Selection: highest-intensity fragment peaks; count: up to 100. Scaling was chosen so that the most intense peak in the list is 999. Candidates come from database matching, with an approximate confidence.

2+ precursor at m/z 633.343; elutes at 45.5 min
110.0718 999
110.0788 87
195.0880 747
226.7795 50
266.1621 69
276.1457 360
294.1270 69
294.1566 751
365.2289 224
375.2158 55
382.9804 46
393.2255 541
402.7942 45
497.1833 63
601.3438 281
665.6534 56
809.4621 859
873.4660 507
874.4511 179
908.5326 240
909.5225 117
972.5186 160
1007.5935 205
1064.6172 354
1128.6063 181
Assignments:
mz,ion
873.47,y7
972.52,y8 +V
1128.61,y10 +GV
195.09,b2 +HG
294.16,b3 +V
393.23,b4 +V
809.46,y7-CH4SO
908.53,y8-CH4SO
1007.59,y9-CH4SO
1064.62,y10-CH4SO
276.15,b3-H2O
375.22,b4-H2O
266.16,a3
365.23,a4
601.34,precursor-CH4SO++
110.07,immonium H
Proposed sequence: HGVVPLATYM[Oxidation]R[Label:13C(6)]
Confidence: 85%
Lower-ranked matches: something else [15%]
Modifications: oxidation on M10 and a heavy SILAC label on R11; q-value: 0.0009

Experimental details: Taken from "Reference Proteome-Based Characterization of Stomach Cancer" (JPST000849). The biological material was derived from Homo sapiens. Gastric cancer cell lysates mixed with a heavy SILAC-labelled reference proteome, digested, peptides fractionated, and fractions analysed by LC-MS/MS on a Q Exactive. The sample: strain: SNU-1; material: cells; health: stomach cancer; fraction: fraction 7. Protein cleavage by trypsin. Fragmentation was carried out by HCD, with Q Exactive as the instrument.